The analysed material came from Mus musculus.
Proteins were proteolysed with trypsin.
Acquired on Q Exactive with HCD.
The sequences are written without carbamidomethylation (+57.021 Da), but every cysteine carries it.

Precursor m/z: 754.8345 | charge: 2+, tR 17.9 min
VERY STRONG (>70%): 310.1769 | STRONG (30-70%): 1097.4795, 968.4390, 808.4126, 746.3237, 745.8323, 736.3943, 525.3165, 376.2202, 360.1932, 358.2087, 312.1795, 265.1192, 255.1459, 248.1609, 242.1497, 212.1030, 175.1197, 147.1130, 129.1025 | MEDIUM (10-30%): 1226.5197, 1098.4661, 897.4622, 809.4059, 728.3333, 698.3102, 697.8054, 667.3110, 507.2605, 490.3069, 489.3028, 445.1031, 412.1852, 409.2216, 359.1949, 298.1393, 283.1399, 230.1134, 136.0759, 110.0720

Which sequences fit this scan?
{"GGPAEECGPVNEHR": "99%"}

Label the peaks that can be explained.
ion	m/z
y1	175.1197
y2	312.1795
y7	808.4126
y8	968.4390
y9	1097.4795
y10	1226.5197
y12^2	697.8054
b3	212.1030
b4	283.1399
b5	412.1852
a4	255.1459
precursor-H2O^2	745.8323
precursor-NH3^2	746.3237
internal-PAE	298.1393
Imm-H	110.0720
y12^2 isotope	698.3102